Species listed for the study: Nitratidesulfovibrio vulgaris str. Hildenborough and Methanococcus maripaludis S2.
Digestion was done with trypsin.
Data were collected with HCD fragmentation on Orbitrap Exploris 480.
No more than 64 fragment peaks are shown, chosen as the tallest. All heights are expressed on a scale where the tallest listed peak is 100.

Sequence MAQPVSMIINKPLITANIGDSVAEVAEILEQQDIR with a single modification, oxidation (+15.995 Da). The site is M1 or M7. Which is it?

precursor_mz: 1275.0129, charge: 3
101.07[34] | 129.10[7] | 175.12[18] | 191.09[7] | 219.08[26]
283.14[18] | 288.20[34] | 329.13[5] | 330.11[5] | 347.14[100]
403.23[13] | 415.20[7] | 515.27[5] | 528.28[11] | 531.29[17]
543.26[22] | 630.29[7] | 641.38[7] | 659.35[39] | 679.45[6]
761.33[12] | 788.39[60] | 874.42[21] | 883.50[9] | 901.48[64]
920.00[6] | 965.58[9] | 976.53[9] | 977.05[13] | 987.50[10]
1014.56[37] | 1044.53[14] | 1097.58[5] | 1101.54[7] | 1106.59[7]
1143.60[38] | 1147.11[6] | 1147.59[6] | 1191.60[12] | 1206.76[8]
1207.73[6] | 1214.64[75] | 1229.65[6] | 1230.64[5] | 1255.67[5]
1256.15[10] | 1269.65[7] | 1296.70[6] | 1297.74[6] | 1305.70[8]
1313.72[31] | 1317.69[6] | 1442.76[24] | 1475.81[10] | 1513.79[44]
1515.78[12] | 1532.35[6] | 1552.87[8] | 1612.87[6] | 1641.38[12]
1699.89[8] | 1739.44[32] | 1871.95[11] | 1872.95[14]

The site turns out to be M1: M[Oxidation]AQPVSMIINKPLITANIGDSVAEVAEILEQQDIR. What is seen for b2 at 219.08, b3 at 347.14 and b5 at 543.26 fits M1 and does not fit M7.

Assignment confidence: 0.99
Fragment matches: y1 175.12, y2 288.20, y3 403.23, y4 531.29, y5 659.35, y6 788.39, y7 901.48, y8 1014.56, y9 1143.60, y10 1214.64, y11 1313.72, y12 1442.76, y13 1513.79, y14 1612.87, y15 1699.89, y17 1871.95, b2 219.08, b3 347.14, b5 543.26, b6 630.29, b7 761.33, b8 874.42, b9 987.50, b10 1101.54, b11 1229.65, b14 1552.87, b17²⁺ 920.00, b18²⁺ 976.53, b3-CH4SO 283.14, b3-H2O 329.13, b3-NH3 330.11, b21-NH3²⁺ 1097.58, b22-NH3²⁺ 1147.11, a2 191.09, a5 515.27, int PVSM 415.20, int PVSMI 528.28, imm. Q 101.07, y17+i 1872.95